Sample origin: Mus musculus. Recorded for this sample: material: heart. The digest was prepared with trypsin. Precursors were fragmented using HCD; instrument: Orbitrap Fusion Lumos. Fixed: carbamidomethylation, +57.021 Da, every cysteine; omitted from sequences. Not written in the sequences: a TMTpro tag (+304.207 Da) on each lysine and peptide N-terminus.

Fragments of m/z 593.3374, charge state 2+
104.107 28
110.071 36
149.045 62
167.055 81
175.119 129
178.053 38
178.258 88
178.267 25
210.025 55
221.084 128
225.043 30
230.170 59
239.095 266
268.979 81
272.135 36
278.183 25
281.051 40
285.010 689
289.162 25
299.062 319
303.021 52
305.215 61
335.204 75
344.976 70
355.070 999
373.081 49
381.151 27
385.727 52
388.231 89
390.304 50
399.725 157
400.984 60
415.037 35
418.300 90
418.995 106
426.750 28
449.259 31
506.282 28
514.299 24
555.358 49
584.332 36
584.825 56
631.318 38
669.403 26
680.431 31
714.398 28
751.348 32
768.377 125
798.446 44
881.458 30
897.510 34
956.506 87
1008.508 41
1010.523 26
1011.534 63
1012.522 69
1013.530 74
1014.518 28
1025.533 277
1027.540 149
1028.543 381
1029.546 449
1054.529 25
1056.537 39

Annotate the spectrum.
y1 = 175.119 | y2 = 289.162 | y3 = 388.231 | y5 = 631.318 | y6 = 768.377 | b1 = 418.300 | b2 = 555.358 | b3 = 669.403 | b4 = 798.446 | b4++ = 399.725 | b5 = 897.510 | b5++ = 449.259 | b6++ = 506.282 | y2-NH3 = 272.135 | y6-NH3 = 751.348 | a1 = 390.304 | precursor-H2O++ = 584.332 | precursor-NH3++ = 584.825 | H immonium = 110.071 | whole tag = 305.215

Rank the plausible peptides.
- LHNEVNR [99%]